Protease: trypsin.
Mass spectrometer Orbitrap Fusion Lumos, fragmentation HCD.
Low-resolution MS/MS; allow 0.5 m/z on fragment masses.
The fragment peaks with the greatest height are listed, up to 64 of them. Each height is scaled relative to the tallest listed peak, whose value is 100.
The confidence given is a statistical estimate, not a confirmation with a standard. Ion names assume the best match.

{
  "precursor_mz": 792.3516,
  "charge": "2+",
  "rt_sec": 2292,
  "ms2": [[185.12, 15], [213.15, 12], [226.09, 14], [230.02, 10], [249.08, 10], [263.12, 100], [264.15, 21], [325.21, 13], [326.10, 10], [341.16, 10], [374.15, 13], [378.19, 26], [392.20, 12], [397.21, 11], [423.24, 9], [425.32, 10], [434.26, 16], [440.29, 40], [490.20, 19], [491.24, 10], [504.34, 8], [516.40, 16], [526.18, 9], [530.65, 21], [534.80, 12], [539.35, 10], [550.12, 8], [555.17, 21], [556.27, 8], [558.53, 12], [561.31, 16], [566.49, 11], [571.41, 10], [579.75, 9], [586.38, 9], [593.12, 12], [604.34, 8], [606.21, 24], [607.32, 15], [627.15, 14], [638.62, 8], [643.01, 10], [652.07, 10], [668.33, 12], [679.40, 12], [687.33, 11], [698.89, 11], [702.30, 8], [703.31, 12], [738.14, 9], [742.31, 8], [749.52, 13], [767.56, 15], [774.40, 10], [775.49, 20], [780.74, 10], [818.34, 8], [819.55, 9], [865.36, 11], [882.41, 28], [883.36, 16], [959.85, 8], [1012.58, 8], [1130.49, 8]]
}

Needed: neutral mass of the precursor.
1582.689 Da, i.e. (m/z − 1.00728) × 2.

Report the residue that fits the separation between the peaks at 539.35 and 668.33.
Gap: 128.98 | Match: glutamate (E) | Residue mass: 129.04

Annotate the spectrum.
| m/z | ion |
|---|---|
| 263.12 | y2 |
| 378.19 | y3 |
| 702.30 | y6 |
| 539.35 | b4 |
| 668.33 | b5 |
| 882.41 | b7 |
| 249.08 | a2 |
| 883.36 | b7 13C |

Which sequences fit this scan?
LYM(+15.99)DEVDPQVDPF [confident]